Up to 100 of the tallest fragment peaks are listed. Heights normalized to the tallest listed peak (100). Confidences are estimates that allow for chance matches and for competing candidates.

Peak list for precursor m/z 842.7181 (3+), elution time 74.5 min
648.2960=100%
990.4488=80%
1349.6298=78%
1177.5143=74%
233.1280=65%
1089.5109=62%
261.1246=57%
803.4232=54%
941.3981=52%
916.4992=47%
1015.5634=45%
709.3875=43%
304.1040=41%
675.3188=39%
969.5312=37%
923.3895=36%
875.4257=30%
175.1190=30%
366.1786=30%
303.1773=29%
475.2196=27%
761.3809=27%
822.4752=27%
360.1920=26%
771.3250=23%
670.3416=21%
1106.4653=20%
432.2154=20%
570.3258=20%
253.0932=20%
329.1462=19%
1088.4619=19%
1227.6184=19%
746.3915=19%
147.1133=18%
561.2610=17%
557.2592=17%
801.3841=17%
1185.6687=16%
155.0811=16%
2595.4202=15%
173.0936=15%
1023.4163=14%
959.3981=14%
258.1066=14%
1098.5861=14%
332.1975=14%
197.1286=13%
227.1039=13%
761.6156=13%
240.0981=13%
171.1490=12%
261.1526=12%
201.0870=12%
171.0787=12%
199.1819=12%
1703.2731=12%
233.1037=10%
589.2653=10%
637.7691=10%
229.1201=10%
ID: DHLFEESTFAPYVDNISEEQR
ID confidence: 99%
Could also be: none close
Elemental formula: C111H160N28O40; Theoretical neutral mass: 2525.1347 Da; Mass error: -0.9 ppm; Explained intensity: 59%; Cleavages seen: 15 of 20; Precursor neutral mass: 2525.132 Da; Residues the ladder does not order: D1-H2, F4-E6, S7-T8, P11-Y12
Peak identities:
- y5, 648.2960
- y8, 990.4488
- y11, 1349.6298
- b10, 1177.5143
- int. PY-CO, 233.1280
- y9, 1089.5109
- int. PY, 261.1246
- b8-H2O, 941.3981
- y11++, 675.3188
- y7, 875.4257
- y1, 175.1190
- b3, 366.1786
- y2, 303.1773
- int. PYVD, 475.2196
- y6, 761.3809
- int. PYV, 360.1920
- b6, 771.3250
- b9, 1106.4653
- y3, 432.2154
- b2, 253.0932
- int. VDN, 329.1462
- b9-H2O, 1088.4619
- y4, 561.2610
- b8, 959.3981
- int. EQ, 258.1066
- int. EQ-H2O, 240.0981
- b10++, 589.2653

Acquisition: The sample was taken from Bos taurus. The proteins underwent trypsin digestion. Spectra were acquired by HCD fragmentation; the instrument was Q Exactive HF.